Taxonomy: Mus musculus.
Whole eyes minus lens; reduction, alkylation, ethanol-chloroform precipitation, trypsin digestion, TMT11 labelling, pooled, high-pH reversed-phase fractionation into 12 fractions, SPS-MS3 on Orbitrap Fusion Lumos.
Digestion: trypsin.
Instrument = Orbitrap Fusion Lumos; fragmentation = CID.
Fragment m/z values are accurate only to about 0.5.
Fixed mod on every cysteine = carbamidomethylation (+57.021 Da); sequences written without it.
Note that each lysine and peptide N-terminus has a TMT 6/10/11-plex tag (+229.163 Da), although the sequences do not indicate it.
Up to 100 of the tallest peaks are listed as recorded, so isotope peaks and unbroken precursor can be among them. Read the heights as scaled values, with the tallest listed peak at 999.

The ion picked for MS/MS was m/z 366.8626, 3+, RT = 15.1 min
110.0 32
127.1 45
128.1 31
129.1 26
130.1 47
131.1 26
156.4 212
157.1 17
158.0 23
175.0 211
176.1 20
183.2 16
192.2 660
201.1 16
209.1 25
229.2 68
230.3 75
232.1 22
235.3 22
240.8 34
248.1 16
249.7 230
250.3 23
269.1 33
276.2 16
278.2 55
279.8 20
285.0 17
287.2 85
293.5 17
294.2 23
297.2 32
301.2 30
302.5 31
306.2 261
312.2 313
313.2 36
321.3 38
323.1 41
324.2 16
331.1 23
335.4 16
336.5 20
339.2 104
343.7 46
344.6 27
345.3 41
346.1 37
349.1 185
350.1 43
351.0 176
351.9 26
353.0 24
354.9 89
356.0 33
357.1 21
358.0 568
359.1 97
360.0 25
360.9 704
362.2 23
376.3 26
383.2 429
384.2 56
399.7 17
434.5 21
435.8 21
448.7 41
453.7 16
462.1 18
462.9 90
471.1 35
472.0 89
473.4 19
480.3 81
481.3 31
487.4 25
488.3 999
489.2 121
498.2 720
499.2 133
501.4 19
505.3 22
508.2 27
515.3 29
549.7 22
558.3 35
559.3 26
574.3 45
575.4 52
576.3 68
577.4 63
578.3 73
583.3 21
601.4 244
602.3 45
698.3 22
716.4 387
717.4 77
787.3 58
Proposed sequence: EEIDAHR [0.99]
Modified residues: only the fixed ones | Formula: C43[13C]4H76N13[15N]O16 | Monoisotopic mass: 1097.5668 Da | Explained intensity: 61% | Bonds covered: 5 of 6 | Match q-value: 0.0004 | Source protein: Spectrin beta chain, erythrocytic (Sptb, P15508) | Residues: 1100-1106 | Neutral mass: 1097.566 Da
Matched peaks:
175.0  y1
312.2  y2
383.2  y3
192.2  y3 2+
498.2  y4
249.7  y4 2+
306.2  y5 2+
488.3  b2
601.4  b3
716.4  b4
787.3  b5
462.9  b6 2+
294.2  y2-H2O
480.3  y4-H2O
360.9  p-H2O 3+
110.0  imm. H
384.2  y3 isotope
489.2  b2 isotope
499.2  y4 isotope
602.3  b3 isotope
717.4  b4 isotope